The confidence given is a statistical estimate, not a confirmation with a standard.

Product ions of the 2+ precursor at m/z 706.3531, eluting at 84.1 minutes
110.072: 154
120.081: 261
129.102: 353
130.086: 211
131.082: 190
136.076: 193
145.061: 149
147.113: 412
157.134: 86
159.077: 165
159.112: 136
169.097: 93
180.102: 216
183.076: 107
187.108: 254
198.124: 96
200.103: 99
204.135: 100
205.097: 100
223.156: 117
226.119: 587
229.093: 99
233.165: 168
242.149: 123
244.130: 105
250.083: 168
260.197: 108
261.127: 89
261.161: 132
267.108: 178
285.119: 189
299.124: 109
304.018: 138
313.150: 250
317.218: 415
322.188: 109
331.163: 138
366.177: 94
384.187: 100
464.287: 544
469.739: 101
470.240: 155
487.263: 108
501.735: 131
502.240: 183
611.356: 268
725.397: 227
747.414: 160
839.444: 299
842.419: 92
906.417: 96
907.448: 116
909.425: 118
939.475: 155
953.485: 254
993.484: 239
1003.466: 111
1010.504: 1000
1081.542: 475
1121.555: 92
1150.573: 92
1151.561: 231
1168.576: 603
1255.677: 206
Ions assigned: 147.113 y1 +K; 260.197 y2 +L; 317.218 y3 +G; 464.287 y4 +F; 611.356 y5 +F; 725.397 y6 +N; 839.444 y7 +N; 953.485 y8 +N; 1010.504 y9 +G; 1081.542 y10 +A; 1168.576 y11 +S; 145.061 b2 +GS; 244.130 b3 +V; 331.163 b4 +S; 129.102 y1-18; 130.086 y1-17; 993.484 y9-17; 1150.573 y11-18; 226.119 b3-18; 313.150 b4-18; 384.187 b5-18; 131.082 internal SA-28; 159.077 internal SA; 159.112 internal SV-28; 169.097 internal SV-18; 187.108 internal SV; 205.097 internal FG; 229.093 internal NN; 120.081 imm. F
Top candidate: GSVSAGNNNFFGLK
Est. probability: 0.99
Other contenders: nothing close
PTMs: none
Molecular formula: C62H94N18O20
Monoisotopic mass: 1410.6892 Da
Cleavages seen: 12 of 13

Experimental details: Origin (species): Helicobacter cinaedi CCUG 18818 = ATCC BAA-847. Sample details: strain: ATCC BAA-847. Proteins were digested with trypsin. Measured on Q Exactive HF.